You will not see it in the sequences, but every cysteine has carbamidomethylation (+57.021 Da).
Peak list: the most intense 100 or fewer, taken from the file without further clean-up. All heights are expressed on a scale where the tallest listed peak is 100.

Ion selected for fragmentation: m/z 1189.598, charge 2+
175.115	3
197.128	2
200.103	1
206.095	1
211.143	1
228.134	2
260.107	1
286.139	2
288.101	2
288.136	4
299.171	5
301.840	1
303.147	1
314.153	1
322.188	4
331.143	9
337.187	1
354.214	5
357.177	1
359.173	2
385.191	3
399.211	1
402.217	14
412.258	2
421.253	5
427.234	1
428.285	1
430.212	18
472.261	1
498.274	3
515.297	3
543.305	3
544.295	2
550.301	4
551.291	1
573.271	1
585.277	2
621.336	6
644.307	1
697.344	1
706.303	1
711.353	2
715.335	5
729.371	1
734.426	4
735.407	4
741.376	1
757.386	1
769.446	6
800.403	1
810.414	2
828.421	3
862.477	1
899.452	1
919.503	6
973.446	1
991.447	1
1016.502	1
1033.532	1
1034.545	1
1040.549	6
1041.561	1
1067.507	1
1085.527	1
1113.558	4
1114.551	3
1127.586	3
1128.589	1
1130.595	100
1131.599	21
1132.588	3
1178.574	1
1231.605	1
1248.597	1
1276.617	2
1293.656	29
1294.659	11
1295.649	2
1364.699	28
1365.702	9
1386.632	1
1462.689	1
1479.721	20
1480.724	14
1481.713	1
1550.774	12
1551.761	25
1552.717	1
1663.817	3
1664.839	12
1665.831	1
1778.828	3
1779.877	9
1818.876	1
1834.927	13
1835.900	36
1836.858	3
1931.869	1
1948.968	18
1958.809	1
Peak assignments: y2 322.188; y3 421.253; y4 550.301; y5 621.336; y6 734.426; y7 862.477; y8 919.503; y9 1033.532; y10 1130.595; y11 1293.656; y12 1364.699; y13 1479.721; y14 1550.774; y15 1663.817; y17 1835.900; y18 1948.968; b4 331.143; b5 430.212; b6 543.305; b8 715.335; b9 828.421; b10 899.452; b12 1085.527; b13 1248.597; y9-NH3 1016.502; y10-NH3 1113.558; y11-NH3 1276.617; y13-NH3 1462.689; y17-NH3 1818.876; b8-H2O 697.344; b9-H2O 810.414; b12-H2O 1067.507; a4 303.147; a5 402.217; a6 515.297; internal AMG 260.107; internal IGD 286.139; internal MGV 288.136; internal GQL 299.171; internal GDLA 357.177; internal AMGV 359.173; y10 isotope 1131.599; y11 isotope 1294.659; y12 isotope 1365.702; y13 isotope 1480.724
Rank 1: AAMGVIGDLADAYPNGQLAEVFR
Estimated confidence: 0.99
Other candidates: none
Mods: none
Calculated monoisotopic mass: 2377.1736 Da
Matched intensity: 74%
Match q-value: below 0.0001
Protein match: Importin-95 (SMACR_05454, A0A8S8ZI08)
Neutral mass: 2377.181 Da
Residues whose order the peaks leave open: A1-G4, G7-D8, F22-R23

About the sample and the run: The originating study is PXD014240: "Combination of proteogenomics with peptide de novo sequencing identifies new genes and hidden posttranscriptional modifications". Species sampled: Sordaria macrospora. The digesting enzyme was trypsin.